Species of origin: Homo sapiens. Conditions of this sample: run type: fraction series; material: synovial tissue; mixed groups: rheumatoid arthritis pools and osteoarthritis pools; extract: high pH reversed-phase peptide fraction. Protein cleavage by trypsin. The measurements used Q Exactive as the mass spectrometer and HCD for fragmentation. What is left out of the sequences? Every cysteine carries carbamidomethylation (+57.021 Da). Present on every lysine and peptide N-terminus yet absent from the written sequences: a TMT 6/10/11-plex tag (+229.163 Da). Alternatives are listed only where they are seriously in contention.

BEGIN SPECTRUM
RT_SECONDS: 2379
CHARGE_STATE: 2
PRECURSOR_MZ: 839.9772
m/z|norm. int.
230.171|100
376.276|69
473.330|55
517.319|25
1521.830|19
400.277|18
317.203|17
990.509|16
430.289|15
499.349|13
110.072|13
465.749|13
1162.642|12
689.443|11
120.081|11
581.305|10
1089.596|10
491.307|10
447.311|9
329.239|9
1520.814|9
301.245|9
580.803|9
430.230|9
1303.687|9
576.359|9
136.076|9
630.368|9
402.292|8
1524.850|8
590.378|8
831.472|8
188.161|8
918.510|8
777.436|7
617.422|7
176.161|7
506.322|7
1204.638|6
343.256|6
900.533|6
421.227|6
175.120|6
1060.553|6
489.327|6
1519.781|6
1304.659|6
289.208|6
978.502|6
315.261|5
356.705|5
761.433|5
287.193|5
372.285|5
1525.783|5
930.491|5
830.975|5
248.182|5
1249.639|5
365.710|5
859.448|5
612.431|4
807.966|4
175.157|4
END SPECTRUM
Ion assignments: 120.081 Imm-F; 230.171 tag ion; 289.208 a1; 317.203 b1; 376.276 y1; 402.292 a2; 430.289 b2; 489.327 a3; 491.307 y2; 517.319 b3; 590.378 y3; 689.443 y4; 761.433 b5; 830.975 p-18^2+; 831.472 p-17^2+; 918.510 y6; 990.509 b7; 1089.596 b8; 1162.642 y8; 1249.639 y9; 1303.687 b10
Likeliest peptide: SLSPFNDVVDK (confidence 99%)
Modified residues: only the fixed ones
Chemical formula: C70[13C]8H125N15[15N]2O23
Matched intensity: 49%
Cleavages seen: 8 of 10
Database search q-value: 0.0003
Protein: E3 ubiquitin-protein ligase RNF213 (RNF213, Q63HN8)
Location: 4116-4126
Protein's organism: Homo sapiens
Stretches of unproven order: P4-F5, N6-D7